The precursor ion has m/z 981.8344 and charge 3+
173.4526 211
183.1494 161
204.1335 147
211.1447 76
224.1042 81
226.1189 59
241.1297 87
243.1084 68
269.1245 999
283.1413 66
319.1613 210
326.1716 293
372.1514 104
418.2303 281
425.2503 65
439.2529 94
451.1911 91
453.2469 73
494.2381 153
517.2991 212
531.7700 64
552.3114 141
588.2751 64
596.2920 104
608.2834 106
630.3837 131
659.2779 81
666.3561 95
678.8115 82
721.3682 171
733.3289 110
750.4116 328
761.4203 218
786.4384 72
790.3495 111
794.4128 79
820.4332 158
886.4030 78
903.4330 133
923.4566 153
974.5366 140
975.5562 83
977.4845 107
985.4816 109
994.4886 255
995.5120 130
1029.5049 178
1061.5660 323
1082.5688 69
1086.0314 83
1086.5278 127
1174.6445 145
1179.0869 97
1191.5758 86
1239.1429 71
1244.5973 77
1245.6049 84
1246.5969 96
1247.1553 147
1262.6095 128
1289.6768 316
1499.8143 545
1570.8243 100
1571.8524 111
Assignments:
int PI-CO: 183.15
y2: 204.13
int PI: 211.14
int PQ: 226.12
int NQ: 243.11
int PGN: 269.12
int PQG: 283.14
y3: 319.16
int PID: 326.17
int NQE: 372.15
y4: 418.23
int PIDI: 439.25
b5: 451.19
int PQGGI: 453.25
int PGNPQ: 494.24
y5: 517.30
int PQGGIV: 552.31
y6: 630.38
b7-NH3: 659.28
b8: 733.33
y14^2+: 750.41
y7: 761.42
b9: 790.35
b10-NH3: 886.40
b10: 903.43
y9: 974.54
b11-NH3: 985.48
y10: 1061.57
y11: 1174.64
b13: 1244.60
b13 iso1: 1245.60
y24^2+: 1247.16
y12: 1289.68
y14: 1499.81
Putative peptide: [-17.0265]-QAPGNPQGGIVNQEAPIDISNVMLVVDGK [confident]
Modified residues: cyclisation to pyroglutamate on the N-terminus | Precursor mass error: +0.2 ppm | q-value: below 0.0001 | Neutral mass: 2942.481 Da

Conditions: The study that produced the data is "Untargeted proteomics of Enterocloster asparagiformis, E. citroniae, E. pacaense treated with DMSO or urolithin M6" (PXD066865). Study of urolithin metabolism by gut Enterocloster species. Cultures of E. asparagiformis, E. citroniae and E. pacaense were treated with urolithin M6 or DMSO vehicle, and untargeted proteomics was used to find proteins induced by the urolithin, leading to a 10-hydroxy urolithin dehydroxylase operon (uxd). Sample conditions: material: cell lysate; treatment: vehicle (DMSO); time: 4 h. Cleaved with trypsin. The data come from Orbitrap Fusion.